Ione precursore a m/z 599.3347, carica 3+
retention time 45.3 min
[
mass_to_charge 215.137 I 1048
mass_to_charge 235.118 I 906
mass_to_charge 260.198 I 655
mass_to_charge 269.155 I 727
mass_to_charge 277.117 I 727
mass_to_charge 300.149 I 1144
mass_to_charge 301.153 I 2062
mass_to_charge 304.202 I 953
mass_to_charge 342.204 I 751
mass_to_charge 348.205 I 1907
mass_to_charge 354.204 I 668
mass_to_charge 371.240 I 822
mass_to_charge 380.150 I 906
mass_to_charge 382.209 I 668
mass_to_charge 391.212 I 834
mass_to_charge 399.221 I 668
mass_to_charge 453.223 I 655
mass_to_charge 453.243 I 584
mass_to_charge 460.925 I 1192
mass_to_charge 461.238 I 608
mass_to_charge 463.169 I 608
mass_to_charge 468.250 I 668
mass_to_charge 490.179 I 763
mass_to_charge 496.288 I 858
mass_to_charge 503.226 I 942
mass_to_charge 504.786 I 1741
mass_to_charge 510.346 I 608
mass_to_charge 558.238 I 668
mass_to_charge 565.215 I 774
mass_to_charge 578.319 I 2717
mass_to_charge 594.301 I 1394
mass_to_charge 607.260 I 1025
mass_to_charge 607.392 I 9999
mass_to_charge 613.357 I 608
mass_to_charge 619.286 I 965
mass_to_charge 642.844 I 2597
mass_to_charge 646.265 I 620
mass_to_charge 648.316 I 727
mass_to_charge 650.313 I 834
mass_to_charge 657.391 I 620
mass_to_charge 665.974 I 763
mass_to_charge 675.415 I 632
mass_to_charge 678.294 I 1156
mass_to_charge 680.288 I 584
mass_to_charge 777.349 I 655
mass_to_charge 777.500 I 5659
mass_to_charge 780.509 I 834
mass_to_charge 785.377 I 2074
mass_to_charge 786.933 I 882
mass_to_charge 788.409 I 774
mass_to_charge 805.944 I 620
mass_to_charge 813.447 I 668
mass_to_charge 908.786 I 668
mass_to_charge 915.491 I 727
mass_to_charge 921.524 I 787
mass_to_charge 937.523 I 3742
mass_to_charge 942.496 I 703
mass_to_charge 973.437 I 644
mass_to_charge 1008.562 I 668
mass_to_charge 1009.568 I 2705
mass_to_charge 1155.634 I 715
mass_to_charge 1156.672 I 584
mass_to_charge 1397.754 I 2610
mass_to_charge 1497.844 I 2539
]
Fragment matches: y(2) at 260.198; y(4) at 510.346; y(5) at 607.392; y(5)^2 at 304.202; y(7) at 777.500; y(8) at 937.523; y(9) at 1008.562; y(9)^2 at 504.786; y(10) at 1155.634; y(10)^2 at 578.319; y(11)^2 at 642.844; y(12) at 1397.754; y(14)^2 at 813.447; b(4) at 399.221; b(7) at 788.409; PH internal at 235.118; EF internal at 277.117; LEV internal at 342.204; IPH internal at 348.205; IEFA internal at 461.238
Suggested sequence: GLEVIEFAC(+57.02)GIPHILK (confidence 0.99)
Bonds covered: 10 of 15
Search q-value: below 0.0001
Protein's organism: Caulobacter vibrioides
Precursor neutral mass: 1794.982 Da
Order not shown by the fragments: G1-L2, E3-V4, G10-I11, H13-I14, L15-K16

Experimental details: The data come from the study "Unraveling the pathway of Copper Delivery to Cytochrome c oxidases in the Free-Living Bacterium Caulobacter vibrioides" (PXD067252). The sample was sourced from Caulobacter vibrioides NA1000. Sample details: strain: NA1000; material: whole cells. Digestion: trypsin. Tandem mass spectra were obtained on timsTOF Pro.